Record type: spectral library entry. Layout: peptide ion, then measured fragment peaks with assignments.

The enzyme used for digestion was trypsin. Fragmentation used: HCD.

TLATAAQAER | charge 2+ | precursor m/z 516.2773
187.144   100 a2
817.415   95 y8
787.368   50
215.139   42 b2
746.378   41 y7
219.149   29
645.331   26 y6
574.295   25 y5
129.102   17
587.287   16
473.246   15
247.144   14
120.080   14
716.331   12
499.286   11
799.401   11 y8-H2O
286.176   11 b3
175.119   10 y1
934.432   9
500.271   9
788.388   9
503.257   8 y4
227.066   7
102.055   7 imm(E)
173.092   6 internal AT
400.206   6 y8-H2O^2
577.257   6
226.119   6 internal ATA-H2O
318.178   6
507.270   5 precursor-H2O^2
375.199   5 y3
549.281   5
244.129   5 internal ATA
147.113   5
659.348   5
496.768   4
86.096   4 imm(L/I)
171.149   4
84.081   4
159.076   4
199.071   4
690.345   4
136.075   4
181.061   4
787.529   4
219.112   3
90.822   3
187.071   3
315.168   3 internal ATAA
798.354   3
178.257   3
467.727   3
641.778   3
87.483   3
84.044   3 imm(E-H2O)
831.476   3
498.274   3
143.117   3
82.929   3
369.214   3 b4-H2O
215.116   3
465.205   3
501.020   3
185.129   2 internal LA
651.282   2
199.179   2
992.534   2
456.748   2 y9-H2O^2
218.150   2
445.221   2
101.071   2 imm(Q)
191.117   2
537.249   2
304.161   2 y2
770.361   2
274.213   2
769.365   2
472.254   2
241.082   2
735.341   2
155.081   2 internal AT-H2O
145.061   2
201.088   2 internal AE
486.239   2
440.246   2 b5-H2O
82.934   2
261.158   2
464.220   2
389.767   2
85.871   2
216.100   2
229.117   2
308.049   2
95.748   2
462.229   2
147.400   2
81.457   1
84.400   1
ID confidence: firm

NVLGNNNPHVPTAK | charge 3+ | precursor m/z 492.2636
186.124   100 a2
738.385   80
473.053   75
416.253   64 y4
625.302   48
474.274   47
147.113   38 y1
214.119   36 b2
247.112   33
175.119   32
846.437   32 y8-NH3
749.439   32 y7
166.086   30
129.102   25 y1-H2O
460.749   25
475.269   24
574.804   22 y11^2
631.342   20 y12^2
403.965   20
421.973   17
462.230   17
218.150   15 y2
141.102   15
197.129   14
130.086   14 y1-NH3
515.324   14 y5
575.297   14
455.040   13
224.042   13
229.096   13
136.076   13
350.016   13
183.114   12
398.242   12 y4-H2O
589.309   12
230.085   12
885.404   11
187.109   11
215.119   11
483.731   10
171.114   10
169.097   10
178.248   10
566.293   10 y11-NH3^2
187.144   10
483.232   9
829.397   9
468.224   9
892.403   8
110.071   8 imm(H)
345.180   8
937.548   8
623.324   8
821.427   8
269.168   8
1040.362   7
735.370   7
801.407   7
181.065   7
327.203   7 b3
143.118   7
197.092   7 b2-NH3
192.708   7
137.523   6
172.276   5
143.639   5
115.569   5
128.107   5
135.186   5
114.446   4
108.450   4
104.562   4
ID confidence: firm

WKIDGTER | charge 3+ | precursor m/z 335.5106
170.060   100
462.229   34 y4
577.255   31 y5
132.080   28
175.119   24 y1
159.091   22 imm(W)
129.102   19
84.080   19 imm(K-NH3)
304.161   17 y2
690.337   16 y6
158.060   9
444.219   9 y4-H2O
559.244   9 y5-H2O
197.164   8
86.096   7 imm(L/I)
298.155   7 b2-NH3
270.161   7
405.207   7 y3
130.065   7
286.150   6 y2-H2O
672.325   6 y6-H2O
287.136   5 y2-NH3
560.237   5 y5-NH3
269.124   4
445.213   3
158.092   3 b2^2
139.086   3
252.169   3
280.164   3
195.149   3
167.081   2
203.105   2 y3^2
235.144   2
224.175   2
263.138   2
214.190   2 internal KI-CO
700.326   2
401.208   2 y7-NH3^2
407.209   2
409.721   2 y7^2
541.235   2
398.201   2
542.219   2
116.070   2
198.125   2
427.197   2
222.613   2 y4-H2O^2
240.633   2
209.164   2
256.092   1
263.636   1 b4-NH3^2
357.214   1 internal KID
192.124   1
418.206   1
112.086   1 imm(R-NH3)
201.122   1
154.061   1
88.039   1 imm(D)
231.097   1 internal TE
113.071   1
388.189   1
101.107   1 imm(K)
142.064   1
252.096   1
141.102   1
199.105   1
411.238   1 b3-NH3
226.114   1
172.069   1
370.172   1
159.069   1
270.108   1
102.055   1 imm(E)
144.080   1
129.124   1
227.102   1
242.186   1 internal KI
426.207   1
175.153   1
400.728   1
383.252   1
ID confidence: firm